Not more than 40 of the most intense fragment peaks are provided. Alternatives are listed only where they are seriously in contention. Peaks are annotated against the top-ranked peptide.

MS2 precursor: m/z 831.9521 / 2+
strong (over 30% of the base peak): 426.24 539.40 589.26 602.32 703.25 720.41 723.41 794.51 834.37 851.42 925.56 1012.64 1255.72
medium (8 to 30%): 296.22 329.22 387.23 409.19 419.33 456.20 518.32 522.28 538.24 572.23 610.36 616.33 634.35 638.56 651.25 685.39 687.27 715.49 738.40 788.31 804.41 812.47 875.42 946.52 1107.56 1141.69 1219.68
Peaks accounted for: 387.23 -> y3 +LVR; 602.32 -> y5 +SQ; 715.49 -> y6 +I; 812.47 -> y7 +P; 925.56 -> y8 +I; 1012.64 -> y9 +S; 1141.69 -> y10 +E; 1255.72 -> y11 +N; 522.28 -> b4; 651.25 -> b5 +E; 738.40 -> b6 +S; 851.42 -> b7 +I; 634.35 -> b5-NH3; 720.41 -> b6-H2O; 834.37 -> b7-NH3
Matches:
1) LMYNESIPISQLVR, probability 0.99
Formula: C74H123N19O22S | Precursor mass error: +5.2 ppm | Share of listed intensity explained: 46% | Bond coverage: 8 of 13 | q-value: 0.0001 | Measured neutral mass: 1661.890 Da | Order taken from the database: L1-Y3, S10-Q11, L12-R14

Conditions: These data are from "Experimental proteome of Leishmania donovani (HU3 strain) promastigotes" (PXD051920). The origin of the sample is Leishmania donovani. Recorded for this sample: strain: HU3; material: promastigote cells; time: mid-logarithmic growth phase; medium: RPMI with 10% fetal bovine serum and hemin. enzyme=trypsin. Run on LTQ Orbitrap Velos. Fragments were measured at unit resolution, so match them within 0.5 m/z.